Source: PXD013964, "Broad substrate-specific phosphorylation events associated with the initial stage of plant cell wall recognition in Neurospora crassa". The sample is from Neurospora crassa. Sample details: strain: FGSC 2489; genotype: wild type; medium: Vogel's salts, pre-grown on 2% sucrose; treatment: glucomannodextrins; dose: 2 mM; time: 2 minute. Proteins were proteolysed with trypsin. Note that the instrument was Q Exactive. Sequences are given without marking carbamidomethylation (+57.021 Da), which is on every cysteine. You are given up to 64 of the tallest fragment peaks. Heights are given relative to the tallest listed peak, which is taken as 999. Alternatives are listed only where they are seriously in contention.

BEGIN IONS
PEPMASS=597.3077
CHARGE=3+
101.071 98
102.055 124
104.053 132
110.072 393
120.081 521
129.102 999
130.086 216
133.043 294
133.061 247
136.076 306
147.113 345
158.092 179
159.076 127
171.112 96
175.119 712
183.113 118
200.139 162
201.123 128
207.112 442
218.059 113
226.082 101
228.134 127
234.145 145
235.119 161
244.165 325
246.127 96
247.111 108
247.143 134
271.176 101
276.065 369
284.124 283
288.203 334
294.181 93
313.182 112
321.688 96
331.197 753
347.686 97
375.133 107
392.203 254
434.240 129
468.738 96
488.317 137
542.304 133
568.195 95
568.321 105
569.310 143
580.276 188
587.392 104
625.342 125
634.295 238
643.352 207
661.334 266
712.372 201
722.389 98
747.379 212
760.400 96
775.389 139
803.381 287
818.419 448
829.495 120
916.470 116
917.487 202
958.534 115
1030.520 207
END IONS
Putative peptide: RGTLGGTCLNVGCIPSK
P(correct): 99%
Mods: only the fixed ones; Error: +2.1 ppm; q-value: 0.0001; Protein match: Dihydrolipoyl dehydrogenase (NCU02407, Q7S477); Location: 71-87; Protein's organism: Neurospora crassa; Observed mass: 1788.901 Da; Stretches of unproven order: R1-T3, L4-G6, G12-I14
Peak annotations: 129.102 y1-H2O, 331.197 y3, 147.113 y1, 133.043 C(cam) immonium, 803.381 b8, 661.334 y6, 130.086 y1-NH3, 1030.520 b10, 643.352 b7, 158.092 b3^2, 234.145 y2, 775.389 a8, 542.304 b6, 228.134 LGG internal, 625.342 b7-H2O, 916.470 b9, 760.400 y7